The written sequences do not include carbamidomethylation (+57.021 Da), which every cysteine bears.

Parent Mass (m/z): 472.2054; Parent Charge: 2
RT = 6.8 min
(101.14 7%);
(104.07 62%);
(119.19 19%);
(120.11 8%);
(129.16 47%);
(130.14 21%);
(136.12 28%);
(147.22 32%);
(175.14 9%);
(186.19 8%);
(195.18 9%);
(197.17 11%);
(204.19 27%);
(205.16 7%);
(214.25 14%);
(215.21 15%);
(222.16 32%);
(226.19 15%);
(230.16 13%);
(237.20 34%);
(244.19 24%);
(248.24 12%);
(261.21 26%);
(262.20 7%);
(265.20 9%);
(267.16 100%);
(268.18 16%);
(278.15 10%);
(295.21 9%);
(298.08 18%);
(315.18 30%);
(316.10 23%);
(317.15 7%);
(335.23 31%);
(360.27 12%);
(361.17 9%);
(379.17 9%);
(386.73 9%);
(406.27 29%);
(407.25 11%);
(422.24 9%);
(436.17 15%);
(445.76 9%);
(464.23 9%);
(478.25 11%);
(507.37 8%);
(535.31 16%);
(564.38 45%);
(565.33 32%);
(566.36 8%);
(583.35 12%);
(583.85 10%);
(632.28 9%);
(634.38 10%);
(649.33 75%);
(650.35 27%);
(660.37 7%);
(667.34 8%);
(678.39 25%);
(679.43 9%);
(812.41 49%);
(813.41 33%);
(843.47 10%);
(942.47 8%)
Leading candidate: MYNEAMGK
Confidence in the match: 0.99
Mods: none | Calculated monoisotopic mass: 942.3939 Da | Error: +2.5 ppm | Bond coverage: 7 of 7 | Species: Nitrosopumilus maritimus | Order not shown by the fragments: none
Peak assignments: 129.16: y1-H2O | 136.12: imm Y | 147.22: y1 | 186.19: y2-H2O | 204.19: y2 | 267.16: a2 | 295.21: b2 | 335.23: y3 | 406.27: y4 | 407.25: y4 isotope | 535.31: y5 | 632.28: y6-NH3 | 649.33: y6 | 650.35: y6 isotope | 812.41: y7 | 813.41: y7 isotope

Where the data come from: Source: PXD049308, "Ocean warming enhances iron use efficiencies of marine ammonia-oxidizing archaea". Sample species: Nitrosopumilus maritimus SCM1. Sample details: strain: SCM1; material: whole cells; medium: trace metal clean medium with 1 mM ammonia. Protease used: trypsin. For these measurements the instrument was Orbitrap Fusion. The fragment scans are low resolution (about ±0.5 m/z).